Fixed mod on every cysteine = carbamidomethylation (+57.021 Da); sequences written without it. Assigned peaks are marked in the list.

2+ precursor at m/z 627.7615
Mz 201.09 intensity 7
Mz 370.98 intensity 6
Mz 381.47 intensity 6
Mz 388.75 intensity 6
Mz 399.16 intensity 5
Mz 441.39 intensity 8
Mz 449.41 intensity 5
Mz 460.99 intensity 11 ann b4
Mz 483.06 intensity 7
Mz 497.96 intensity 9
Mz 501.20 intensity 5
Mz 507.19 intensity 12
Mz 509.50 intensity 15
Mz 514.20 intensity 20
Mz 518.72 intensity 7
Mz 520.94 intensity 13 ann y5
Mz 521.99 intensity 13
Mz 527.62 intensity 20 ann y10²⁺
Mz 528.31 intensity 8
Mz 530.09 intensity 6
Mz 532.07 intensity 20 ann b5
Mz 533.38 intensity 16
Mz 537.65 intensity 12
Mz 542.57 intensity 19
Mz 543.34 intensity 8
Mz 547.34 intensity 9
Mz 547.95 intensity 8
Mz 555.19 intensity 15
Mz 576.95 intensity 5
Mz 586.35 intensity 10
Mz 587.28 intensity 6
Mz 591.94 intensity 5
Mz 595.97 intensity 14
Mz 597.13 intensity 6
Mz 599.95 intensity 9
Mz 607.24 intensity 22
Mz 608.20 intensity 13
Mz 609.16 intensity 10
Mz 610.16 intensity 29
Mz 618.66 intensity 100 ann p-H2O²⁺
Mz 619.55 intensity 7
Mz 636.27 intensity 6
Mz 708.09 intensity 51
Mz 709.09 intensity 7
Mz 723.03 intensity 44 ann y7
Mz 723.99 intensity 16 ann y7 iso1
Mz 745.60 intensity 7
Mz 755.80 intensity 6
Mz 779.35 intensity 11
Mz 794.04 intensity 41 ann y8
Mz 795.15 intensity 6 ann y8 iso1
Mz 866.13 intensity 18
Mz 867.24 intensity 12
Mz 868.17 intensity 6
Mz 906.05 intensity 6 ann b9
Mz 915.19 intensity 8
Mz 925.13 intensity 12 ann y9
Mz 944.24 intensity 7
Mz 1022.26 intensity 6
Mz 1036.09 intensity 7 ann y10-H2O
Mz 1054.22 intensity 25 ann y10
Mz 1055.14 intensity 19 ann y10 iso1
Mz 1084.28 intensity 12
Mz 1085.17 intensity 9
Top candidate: SIEMASDDGDSK
Match probability: 99%
PTMs: none | Theoretical neutral mass: 1253.5082 Da | Mass error: +0.2 ppm | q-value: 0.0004 | Order not shown by the fragments: S1-I2, S6-D7, D8-G9, D10-K12

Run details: The sample was prepared from Ceratopteris richardii. Recorded for this sample: run type: fraction series; material: frond extract; extract: native extract, size exclusion chromatography. enzyme=trypsin. The mass spectrometer was Orbitrap Fusion. The fragment scans are low resolution (about ±0.5 m/z).